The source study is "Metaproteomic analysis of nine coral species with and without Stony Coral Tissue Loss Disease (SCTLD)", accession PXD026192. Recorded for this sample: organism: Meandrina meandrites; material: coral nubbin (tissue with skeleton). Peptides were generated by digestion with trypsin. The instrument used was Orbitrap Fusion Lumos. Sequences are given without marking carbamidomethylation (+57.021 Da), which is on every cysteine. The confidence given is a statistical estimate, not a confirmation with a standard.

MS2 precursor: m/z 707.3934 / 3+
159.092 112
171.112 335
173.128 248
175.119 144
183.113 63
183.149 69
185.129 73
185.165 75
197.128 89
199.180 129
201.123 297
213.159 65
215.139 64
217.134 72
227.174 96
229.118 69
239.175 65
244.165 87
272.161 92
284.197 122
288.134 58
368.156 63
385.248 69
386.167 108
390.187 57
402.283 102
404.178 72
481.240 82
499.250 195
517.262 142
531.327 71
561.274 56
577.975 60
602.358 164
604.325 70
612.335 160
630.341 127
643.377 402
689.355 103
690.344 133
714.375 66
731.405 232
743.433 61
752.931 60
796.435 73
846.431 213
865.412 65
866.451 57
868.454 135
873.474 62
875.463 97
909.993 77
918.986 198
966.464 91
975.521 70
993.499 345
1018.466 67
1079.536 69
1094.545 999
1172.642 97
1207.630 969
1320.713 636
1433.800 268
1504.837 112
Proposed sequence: GILSGTSALLLTFDEAEVRK
Confidence: near certain, 99%
Modified residues: none
Error: +2.8 ppm
Bond coverage: 15 of 19
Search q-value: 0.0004
Order not shown by the fragments: G1-I2, G5-T6, V18-K20
Peak annotations: 402.283 y3 +VRK, 531.327 y4 +E, 602.358 y5 +A, 731.405 y6 +E, 846.431 y7 +D, 993.499 y8 +F, 1094.545 y9 +T, 1207.630 y10 +L, 604.325 y10++, 1320.713 y11 +L, 1433.800 y12 +L, 1504.837 y13 +A, 752.931 y13++, 796.435 y14++ +S, 875.463 y16++ +GT, 918.986 y17++ +S, 975.521 y18++ +L, 171.112 b2 +GI, 284.197 b3 +L, 714.375 y6-NH3, 909.993 y17-H2O++, 173.128 internal-LS-CO, 183.113 internal-LS-H2O, 185.129 internal-AL, 197.128 internal-LT-H2O, 199.180 internal-IL-CO, 201.123 internal-LS, 215.139 internal-LT, 227.174 internal-IL, 229.118 internal-EV, 272.161 internal-SAL